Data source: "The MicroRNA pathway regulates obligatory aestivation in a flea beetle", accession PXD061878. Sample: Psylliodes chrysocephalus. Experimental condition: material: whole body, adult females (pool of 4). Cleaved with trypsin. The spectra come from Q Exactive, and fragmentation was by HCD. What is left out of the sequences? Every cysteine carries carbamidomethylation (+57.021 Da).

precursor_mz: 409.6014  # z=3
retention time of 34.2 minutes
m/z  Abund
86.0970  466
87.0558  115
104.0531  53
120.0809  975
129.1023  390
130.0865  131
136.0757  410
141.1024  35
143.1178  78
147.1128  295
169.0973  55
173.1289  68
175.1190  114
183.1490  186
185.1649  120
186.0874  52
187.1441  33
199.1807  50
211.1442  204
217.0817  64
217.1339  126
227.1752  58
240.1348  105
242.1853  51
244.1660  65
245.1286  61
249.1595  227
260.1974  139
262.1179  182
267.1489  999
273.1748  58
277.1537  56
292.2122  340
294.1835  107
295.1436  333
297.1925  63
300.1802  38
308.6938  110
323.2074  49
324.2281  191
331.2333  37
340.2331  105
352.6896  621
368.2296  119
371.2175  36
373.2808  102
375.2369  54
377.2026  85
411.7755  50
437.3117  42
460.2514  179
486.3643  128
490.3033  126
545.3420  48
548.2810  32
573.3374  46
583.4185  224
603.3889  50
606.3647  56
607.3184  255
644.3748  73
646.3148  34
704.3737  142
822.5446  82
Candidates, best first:
1) YIKPAAPLLLK 99%
Modifications: none
Theoretical neutral mass: 1225.7798 Da
Precursor error: +2.1 ppm
Matched intensity: 39%
Bonds covered: 8 of 10
Protein match: Uncharacterized protein (PSYICH_LOCUS14928, A0A9P0GMS7)
Position in protein: 681-691
Species: Psylliodes chrysocephalus
Stretches of unproven order: Y1-I2, P4-A5
Fragment assignments: 86.0970 [L/I immonium], 129.1023 [y1-H2O], 130.0865 [y1-NH3], 136.0757 [Y immonium], 147.1128 [y1], 187.1441 [y3++], 240.1348 [internal PAA], 242.1853 [y2-H2O], 249.1595 [a2], 260.1974 [y2], 277.1537 [b2], 292.2122 [y5++], 297.1925 [internal KPA], 324.2281 [internal PLL], 368.2296 [internal KPAA], 371.2175 [b7++], 373.2808 [y3], 411.7755 [y8++], 437.3117 [internal PLLL], 486.3643 [y4], 545.3420 [a5], 573.3374 [b5], 583.4185 [y5], 644.3748 [b6], 822.5446 [y8]